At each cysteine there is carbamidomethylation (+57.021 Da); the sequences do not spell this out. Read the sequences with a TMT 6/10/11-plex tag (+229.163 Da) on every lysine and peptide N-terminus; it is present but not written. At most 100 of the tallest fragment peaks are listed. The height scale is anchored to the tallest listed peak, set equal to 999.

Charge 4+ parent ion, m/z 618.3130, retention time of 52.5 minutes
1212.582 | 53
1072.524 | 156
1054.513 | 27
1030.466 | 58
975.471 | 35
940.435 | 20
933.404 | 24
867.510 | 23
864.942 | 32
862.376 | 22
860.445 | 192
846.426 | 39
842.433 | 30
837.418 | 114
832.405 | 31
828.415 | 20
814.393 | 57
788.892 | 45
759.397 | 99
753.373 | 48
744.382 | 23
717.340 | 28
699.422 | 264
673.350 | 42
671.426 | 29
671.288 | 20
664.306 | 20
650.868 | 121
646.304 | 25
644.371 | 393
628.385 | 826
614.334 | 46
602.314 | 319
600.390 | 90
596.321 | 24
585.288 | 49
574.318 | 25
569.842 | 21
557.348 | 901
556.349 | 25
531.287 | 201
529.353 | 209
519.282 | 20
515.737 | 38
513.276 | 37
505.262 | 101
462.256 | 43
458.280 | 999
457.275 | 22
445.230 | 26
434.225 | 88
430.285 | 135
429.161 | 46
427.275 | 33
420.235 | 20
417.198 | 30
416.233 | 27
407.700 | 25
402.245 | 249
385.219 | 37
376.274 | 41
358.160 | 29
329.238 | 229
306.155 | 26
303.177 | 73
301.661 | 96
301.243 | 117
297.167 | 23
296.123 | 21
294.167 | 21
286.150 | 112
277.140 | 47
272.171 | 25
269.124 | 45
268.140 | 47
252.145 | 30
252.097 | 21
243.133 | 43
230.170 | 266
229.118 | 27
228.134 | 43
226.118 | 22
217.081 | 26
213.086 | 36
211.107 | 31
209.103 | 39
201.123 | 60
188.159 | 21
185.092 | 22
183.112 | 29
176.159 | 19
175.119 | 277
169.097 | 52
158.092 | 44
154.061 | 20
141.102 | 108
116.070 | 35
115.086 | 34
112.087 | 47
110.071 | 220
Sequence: VEVAAPAHRGT[+79.9663]PDTDLEVQR
Match probability: 99%
Monoisotopic mass: 2469.2216 Da; Error: +0.5 ppm; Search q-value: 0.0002; Protein's organism: Homo sapiens; Neutral mass: 2469.223 Da
Marked peaks: imm H 110.071 | imm R-NH3 112.087 | AP-CO internal 141.102 | y(1)-NH3 158.092 | AP internal 169.097 | y(1) 175.119 | PD-CO internal 185.092 | EV-CO internal 201.123 | AH internal 209.103 | EV-H2O internal 211.107 | PD internal 213.086 | DT internal 217.081 | VQ internal 228.134 | EV internal 229.118 | intact tag 230.170 | LE internal 243.133 | y(2)-NH3 286.150 | HR internal 294.167 | a(1) 301.243 | y(2) 303.177 | PAH internal 306.155 | b(1) 329.238 | DLE internal 358.160 | y(3)-NH3 385.219 | y(3) 402.245 | PDTD internal 429.161 | a(2) 430.285 | b(2) 458.280 | PAHR internal 462.256 | y(4)-H2O 513.276 | a(3) 529.353 | y(4) 531.287 | b(3) 557.348 | a(4) 600.390 | b(4) 628.385 | y(5) 644.371 | b(11)-H3PO4++ 650.868 | PDTDLE internal 671.288 | a(5) 671.426 | b(5) 699.422 | y(13)-H3PO4++ 753.373 | y(6) 759.397 | y(14)-H3PO4++ 788.892 | y(15)-H3PO4++ 837.418 | y(7)-H2O 842.433 | y(7) 860.445 | b(15)-H3PO4++ 864.942 | b(7) 867.510 | y(8) 975.471 | y(9)-H2O 1054.513 | y(9) 1072.524 | y(11)-H3PO4 1212.582

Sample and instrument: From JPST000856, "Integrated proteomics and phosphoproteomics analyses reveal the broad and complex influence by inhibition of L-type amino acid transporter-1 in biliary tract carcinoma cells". Organism: Homo sapiens. Experimental condition: strain: KKU-100; material: biliary tract cancer cells; extract: IMAC phosphopeptide enrichment. Proteins were subjected to digestion with trypsin. The instrument was Q Exactive.